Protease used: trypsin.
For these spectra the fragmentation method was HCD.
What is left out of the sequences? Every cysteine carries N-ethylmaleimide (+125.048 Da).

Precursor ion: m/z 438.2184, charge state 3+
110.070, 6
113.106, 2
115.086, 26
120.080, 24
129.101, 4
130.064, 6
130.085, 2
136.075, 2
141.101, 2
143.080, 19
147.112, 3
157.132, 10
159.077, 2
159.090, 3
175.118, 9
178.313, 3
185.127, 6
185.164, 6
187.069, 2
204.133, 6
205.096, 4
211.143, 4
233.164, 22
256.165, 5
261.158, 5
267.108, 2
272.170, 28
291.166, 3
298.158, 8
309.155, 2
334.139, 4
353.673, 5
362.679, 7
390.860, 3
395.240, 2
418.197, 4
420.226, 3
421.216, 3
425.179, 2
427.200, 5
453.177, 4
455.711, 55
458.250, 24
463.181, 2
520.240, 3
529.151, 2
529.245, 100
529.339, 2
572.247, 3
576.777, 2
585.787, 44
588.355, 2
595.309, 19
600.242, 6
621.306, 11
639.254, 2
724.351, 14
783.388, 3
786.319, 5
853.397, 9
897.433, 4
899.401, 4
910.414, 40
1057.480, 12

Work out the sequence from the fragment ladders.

The precursor at m/z 438.2184, charge 3+, has a neutral mass of 1311.633 Da.

y ladder, starting at 19.018 for water plus a proton, read from the C-terminus:
y1 175.118: +156.100 = R
y2 272.170: +97.052 = P
y3 458.250: +186.080 = W
y4 595.309: +137.059 = H
y5 724.351: +129.042 = E
y6 853.397: +129.046 = E
y7 910.414: +57.017 = G
y8 1057.480: +147.066 = F
From the last y ion to the intact peptide (MH+): 255.16 = a mass that would fit R + V

b series, read from the N-terminus, starting from a proton (1.007):
b2 143.080: +142.073 = a mass that would fit A + A
b3 256.165: +113.085 = L/I

So far the sequence reads <gap 142.073>LFGEEHWPR, with masses in place of the unread parts. L = Leu or Ile.

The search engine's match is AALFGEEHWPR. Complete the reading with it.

142.073 Da is AA, whose residues add up to 142.074.
Total: 1311.636 Da calculated, 1311.633 Da from the precursor.

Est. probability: 0.99
Peak identities: y1 (175.118), y2 (272.170), y3 (458.250), y4 (595.309), y4^2 (298.158), y5 (724.351), y5^2 (362.679), y6 (853.397), y6^2 (427.200), y7 (910.414), y7^2 (455.711), y8 (1057.480), y8^2 (529.245), y9^2 (585.787), y9^3 (390.860), y10^2 (621.306), b2 (143.080), b3 (256.165), y5-H2O^2 (353.673), y6-H2O^2 (418.197), y8-H2O^2 (520.240), y9-H2O^2 (576.777), a2 (115.086), internal AL-CO (157.132), internal GE-CO (159.077), internal AL (185.127), internal GE (187.069), internal FG (205.096), internal LF-CO (233.164), internal LF (261.158), internal EH (267.108), internal FGE (334.139), internal FGEE (463.181), imm. H (110.070), imm. F (120.080), imm. W (159.090)